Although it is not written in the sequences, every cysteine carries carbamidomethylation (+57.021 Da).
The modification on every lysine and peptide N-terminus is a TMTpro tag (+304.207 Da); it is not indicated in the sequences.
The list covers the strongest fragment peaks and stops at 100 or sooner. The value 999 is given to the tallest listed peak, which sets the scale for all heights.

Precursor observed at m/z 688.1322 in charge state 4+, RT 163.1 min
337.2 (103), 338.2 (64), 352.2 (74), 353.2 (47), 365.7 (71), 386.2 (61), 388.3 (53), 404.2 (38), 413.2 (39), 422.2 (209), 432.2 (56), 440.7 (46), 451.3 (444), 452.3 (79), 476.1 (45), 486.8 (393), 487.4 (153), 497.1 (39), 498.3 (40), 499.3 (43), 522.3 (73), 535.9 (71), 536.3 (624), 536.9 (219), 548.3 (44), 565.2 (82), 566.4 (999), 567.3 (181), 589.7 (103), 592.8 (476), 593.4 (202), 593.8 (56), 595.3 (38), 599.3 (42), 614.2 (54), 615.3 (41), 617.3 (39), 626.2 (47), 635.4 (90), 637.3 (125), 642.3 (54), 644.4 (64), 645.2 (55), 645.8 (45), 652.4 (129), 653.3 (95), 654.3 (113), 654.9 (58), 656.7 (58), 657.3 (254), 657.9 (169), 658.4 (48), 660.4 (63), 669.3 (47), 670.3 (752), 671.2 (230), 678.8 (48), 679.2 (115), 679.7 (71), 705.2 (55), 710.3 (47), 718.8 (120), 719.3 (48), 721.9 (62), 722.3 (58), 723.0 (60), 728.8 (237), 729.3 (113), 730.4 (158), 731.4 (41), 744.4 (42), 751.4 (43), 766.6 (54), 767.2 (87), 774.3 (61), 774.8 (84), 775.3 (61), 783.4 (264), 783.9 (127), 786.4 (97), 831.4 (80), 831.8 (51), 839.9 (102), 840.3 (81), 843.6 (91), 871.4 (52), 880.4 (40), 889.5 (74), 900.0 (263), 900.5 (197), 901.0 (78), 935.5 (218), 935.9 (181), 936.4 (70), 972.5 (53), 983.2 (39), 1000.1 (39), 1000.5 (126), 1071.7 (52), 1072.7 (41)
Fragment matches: y1 = 451.3; y2 = 566.4; y3 = 637.3; y4 = 751.4; y9++ = 654.3; y10++ = 718.8; y11++ = 783.4; y12++ = 839.9; b1 = 404.2; b5 = 730.4; b7 = 972.5; b7++ = 486.8; b8 = 1071.7; b8++ = 536.3; b9++ = 592.8; b10++ = 657.3; b12++ = 786.4; b14++ = 900.0; b15++ = 935.5; b16++ = 1000.5; b6 or b13++ = 843.6; y1 isotope = 452.3; y2 isotope = 567.3; b5 isotope = 731.4; b8 isotope = 1072.7
Top hit: VAIAALEVLEEENLAENADK (high, 99%)
Molecular formula: C108[13C]14H203N25[15N]4O41 | Calculated monoisotopic mass: 2748.5042 Da | Explained intensity: 45% | From protein: Ornithine aminotransferase, mitochondrial (OAT, P04181) | Position in protein: 332-351 | Organism: Homo sapiens | Stretches of unproven order: A2-A5, L6-E7, N13-L14

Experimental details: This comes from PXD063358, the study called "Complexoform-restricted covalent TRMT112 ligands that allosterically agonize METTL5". Biological source: Homo sapiens. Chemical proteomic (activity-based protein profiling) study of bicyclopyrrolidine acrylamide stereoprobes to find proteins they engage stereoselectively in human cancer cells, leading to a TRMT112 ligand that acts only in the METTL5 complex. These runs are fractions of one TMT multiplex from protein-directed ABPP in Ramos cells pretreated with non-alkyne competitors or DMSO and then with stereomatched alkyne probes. Sample conditions: strain: Ramos; material: cells; extract: streptavidin enrichment of probe-labelled proteins (protein-directed ABPP); method: TMT multiplex, MS3, Orbitrap; multiplexed conditions: DMSO or competitors FWG-1A, FWG-1B, FWG-2A, FWG-2B (50 µM, 3 h) followed by alkyne probes FWG-3A, FWG-3B, FWG-4A, FWG-4B (10 µM, 1 h); fraction: 05. Peptides were produced with trypsin as the protease. Fragmentation = CID. Fragment m/z values are accurate only to about 0.5.